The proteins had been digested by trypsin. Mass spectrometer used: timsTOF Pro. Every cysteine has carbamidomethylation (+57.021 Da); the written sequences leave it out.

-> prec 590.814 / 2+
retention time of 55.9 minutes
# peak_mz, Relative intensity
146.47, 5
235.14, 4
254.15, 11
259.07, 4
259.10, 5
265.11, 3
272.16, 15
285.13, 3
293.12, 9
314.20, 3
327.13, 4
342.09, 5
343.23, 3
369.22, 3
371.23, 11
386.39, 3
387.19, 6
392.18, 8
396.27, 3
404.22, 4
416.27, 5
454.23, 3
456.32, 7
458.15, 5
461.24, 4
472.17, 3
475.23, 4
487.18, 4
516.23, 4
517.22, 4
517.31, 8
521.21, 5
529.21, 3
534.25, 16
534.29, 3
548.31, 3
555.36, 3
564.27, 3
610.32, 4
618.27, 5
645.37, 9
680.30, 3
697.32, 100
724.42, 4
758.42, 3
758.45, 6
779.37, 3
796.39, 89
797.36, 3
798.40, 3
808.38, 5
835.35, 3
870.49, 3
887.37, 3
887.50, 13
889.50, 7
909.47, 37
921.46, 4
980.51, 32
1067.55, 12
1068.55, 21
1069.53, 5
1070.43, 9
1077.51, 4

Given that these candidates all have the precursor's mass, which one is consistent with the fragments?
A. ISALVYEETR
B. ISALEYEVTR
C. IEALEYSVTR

Answer: A, ISALVYEETR. Matched b and y ions per candidate: 7 for A, 5 for B and 1 for C.

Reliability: 0.99
Ions assigned: b3-H2O = 254.15, b3 = 272.16, internal YE = 293.12, y3-H2O = 387.19, y4-H2O = 516.23, y4-NH3 = 517.22, y4 = 534.25, y5-NH3 = 680.30, y5 = 697.32, b7-H2O = 758.42, y6-NH3 = 779.37, y6 = 796.39, y7 = 909.47, y8 = 980.51, y9 = 1067.55